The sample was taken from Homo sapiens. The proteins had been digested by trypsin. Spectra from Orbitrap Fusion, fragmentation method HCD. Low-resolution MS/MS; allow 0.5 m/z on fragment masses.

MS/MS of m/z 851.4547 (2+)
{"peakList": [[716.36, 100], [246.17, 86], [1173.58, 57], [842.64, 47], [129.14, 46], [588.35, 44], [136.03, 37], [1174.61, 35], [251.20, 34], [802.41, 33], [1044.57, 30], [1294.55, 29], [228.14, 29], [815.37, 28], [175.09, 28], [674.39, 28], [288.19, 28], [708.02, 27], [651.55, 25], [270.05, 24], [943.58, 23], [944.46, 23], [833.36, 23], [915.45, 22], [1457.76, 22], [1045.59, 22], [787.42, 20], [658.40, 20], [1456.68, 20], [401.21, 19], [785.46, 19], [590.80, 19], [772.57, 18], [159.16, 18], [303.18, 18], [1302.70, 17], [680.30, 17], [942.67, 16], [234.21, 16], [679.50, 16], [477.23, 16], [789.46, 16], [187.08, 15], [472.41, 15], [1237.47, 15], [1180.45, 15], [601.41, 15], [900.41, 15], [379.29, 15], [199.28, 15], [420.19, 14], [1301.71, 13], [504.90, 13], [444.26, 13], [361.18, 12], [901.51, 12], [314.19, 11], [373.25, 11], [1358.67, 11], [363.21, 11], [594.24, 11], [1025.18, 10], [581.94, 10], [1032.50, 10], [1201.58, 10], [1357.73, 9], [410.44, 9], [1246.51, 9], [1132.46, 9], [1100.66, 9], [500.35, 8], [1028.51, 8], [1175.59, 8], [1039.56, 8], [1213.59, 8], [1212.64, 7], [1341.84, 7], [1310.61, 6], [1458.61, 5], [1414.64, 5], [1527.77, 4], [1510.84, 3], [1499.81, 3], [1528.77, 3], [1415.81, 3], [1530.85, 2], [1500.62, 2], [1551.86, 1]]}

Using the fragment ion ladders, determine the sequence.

Converting the precursor at m/z 851.4547 (2+) to neutral mass gives 1700.895 Da.

y series, read from the C-terminus, beginning at water plus a proton (19.018):
y1 175.09: +156.07 = R
y2 246.17: +71.08 = A
y3 361.18: +115.01 = D
y? 674.39: +313.21 = an unassigned stretch
y? 802.41: +128.02 = K/Q
y? 915.45: +113.04 = L/I
y? 1044.57: +129.12 = E
y? 1173.58: +129.01 = E
y? 1301.71: +128.13 = K/Q
y? 1414.64: +112.93 = L/I
From the last y ion to the intact peptide (MH+): 287.26 = tentatively M + R, or T + W, order unknown

b-ion series, N-terminus onward, starting at 1.007 (a proton):
b2 159.16: +158.15 = tentatively A + S, or G + T, order unknown
b3 288.19: +129.03 = E
b4 401.21: +113.02 = L/I
b6 658.40: +257.19 = tentatively A + W, or E + K/Q, or R + T, order unknown
b7 787.42: +129.02 = E
b8 900.41: +112.99 = L/I
b9 1028.51: +128.10 = K/Q
b11 1212.64: +184.13 = tentatively A + L/I, or P + S, order unknown
b12 1341.84: +129.20 = E
b13 1456.68: +114.84 = D
b14 1527.77: +71.09 = A
The last b ion falls 156.12 short of MH+ minus water, which corresponds to R

These steps get as far as {158.15}EL(K/Q)EEL(K/Q){184.13}EDAR, leaving the gaps open. L = Leu or Ile.

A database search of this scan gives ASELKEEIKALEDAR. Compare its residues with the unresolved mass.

- AS: calculated 158.069, observed 158.15
- AL: calculated 184.121, observed 184.13
Peptide mass: 1700.894 Da (calculated).

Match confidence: high, 99%
Labelled peaks: 159.16 (b2) | 175.09 (y1) | 228.14 (y2-H2O) | 246.17 (y2) | 270.05 (b3-H2O) | 288.19 (b3) | 361.18 (y3) | 373.25 (a4) | 401.21 (b4) | 651.55 (y11(2+)) | 658.40 (b6) | 674.39 (y6) | 708.02 (y12(2+)) | 772.57 (y13(2+)) | 787.42 (b7) | 802.41 (y7) | 842.64 (precursor-H2O(2+)) | 900.41 (b8) | 915.45 (y8) | 1028.51 (b9) | 1044.57 (y9) | 1045.59 (y9 isotope) | 1173.58 (y10) | 1174.61 (y10 isotope) | 1212.64 (b11) | 1301.71 (y11) | 1341.84 (b12) | 1414.64 (y12) | 1415.81 (y12 isotope) | 1456.68 (b13) | 1457.76 (b13 isotope) | 1499.81 (a14) | 1510.84 (b14-NH3) | 1527.77 (b14) | 1528.77 (b14 isotope)